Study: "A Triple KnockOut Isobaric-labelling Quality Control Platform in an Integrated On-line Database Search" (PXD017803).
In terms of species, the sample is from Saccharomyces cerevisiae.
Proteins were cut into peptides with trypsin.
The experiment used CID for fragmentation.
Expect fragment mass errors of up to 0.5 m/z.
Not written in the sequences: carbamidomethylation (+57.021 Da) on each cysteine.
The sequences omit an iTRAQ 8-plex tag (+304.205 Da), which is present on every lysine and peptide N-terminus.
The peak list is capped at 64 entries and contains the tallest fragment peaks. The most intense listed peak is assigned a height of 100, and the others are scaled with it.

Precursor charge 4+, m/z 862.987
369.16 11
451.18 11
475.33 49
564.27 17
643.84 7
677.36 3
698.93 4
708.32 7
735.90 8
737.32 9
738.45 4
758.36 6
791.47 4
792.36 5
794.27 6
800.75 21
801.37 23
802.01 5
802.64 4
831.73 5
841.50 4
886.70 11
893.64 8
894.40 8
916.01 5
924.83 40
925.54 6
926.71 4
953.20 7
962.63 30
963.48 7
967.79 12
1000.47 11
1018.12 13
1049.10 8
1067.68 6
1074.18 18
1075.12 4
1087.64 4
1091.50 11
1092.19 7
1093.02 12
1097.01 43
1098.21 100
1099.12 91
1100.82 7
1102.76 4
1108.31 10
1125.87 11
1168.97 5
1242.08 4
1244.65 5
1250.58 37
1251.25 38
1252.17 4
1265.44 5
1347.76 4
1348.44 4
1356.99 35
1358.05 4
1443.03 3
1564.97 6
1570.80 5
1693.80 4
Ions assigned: {"451.18": "y1", "564.27": "y2", "677.36": "y3", "791.47": "y4", "1244.65": "y8", "801.37": "y11 2+", "893.64": "y13 2+", "967.79": "y14 2+", "1018.12": "y15 2+", "1125.87": "y17 2+", "1168.97": "y18 2+", "1250.58": "y19 2+", "1356.99": "y21 2+", "737.32": "b1", "369.16": "b1 2+", "475.33": "b3 2+", "643.84": "b6 2+", "758.36": "b8 2+", "886.70": "b18 3+", "962.63": "b20 3+", "1000.47": "b21 3+", "1347.76": "y21-H2O 2+", "916.01": "b11-H2O 2+", "924.83": "b11 2+ or b19 3+", "738.45": "b1 M+1"}
Proposed peptides:
1. KPDYSSQTFADSLRPINENIIK (0.99)
Explained intensity: 43% | Source protein: Adenylyl cyclase-associated protein (SRV2, P17555) | Species: Saccharomyces cerevisiae | Precursor neutral mass: 3447.919 Da